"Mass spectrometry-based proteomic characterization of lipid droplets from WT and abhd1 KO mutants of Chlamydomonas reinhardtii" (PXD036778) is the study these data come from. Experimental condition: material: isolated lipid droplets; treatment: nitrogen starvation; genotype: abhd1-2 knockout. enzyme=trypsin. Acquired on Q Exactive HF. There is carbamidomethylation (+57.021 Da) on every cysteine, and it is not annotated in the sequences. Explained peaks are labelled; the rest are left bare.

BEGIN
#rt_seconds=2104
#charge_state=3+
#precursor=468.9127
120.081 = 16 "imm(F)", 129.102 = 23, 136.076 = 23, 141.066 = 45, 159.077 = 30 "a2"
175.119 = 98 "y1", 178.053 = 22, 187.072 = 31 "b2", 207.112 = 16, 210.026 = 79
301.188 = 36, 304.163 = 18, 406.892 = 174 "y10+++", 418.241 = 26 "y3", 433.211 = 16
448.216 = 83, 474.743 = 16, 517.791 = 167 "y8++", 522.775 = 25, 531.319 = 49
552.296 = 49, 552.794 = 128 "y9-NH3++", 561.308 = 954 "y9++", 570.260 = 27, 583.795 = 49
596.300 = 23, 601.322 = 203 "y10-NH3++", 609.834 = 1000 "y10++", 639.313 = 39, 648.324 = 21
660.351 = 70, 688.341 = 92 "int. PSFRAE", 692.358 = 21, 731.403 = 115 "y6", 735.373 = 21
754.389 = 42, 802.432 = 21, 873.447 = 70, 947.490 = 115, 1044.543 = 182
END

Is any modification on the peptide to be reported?
Nope.

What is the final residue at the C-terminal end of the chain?
R, that is, arginine.

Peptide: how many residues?
12 residues long.

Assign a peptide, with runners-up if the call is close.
{"ADPSFRAELKDR": "99%"}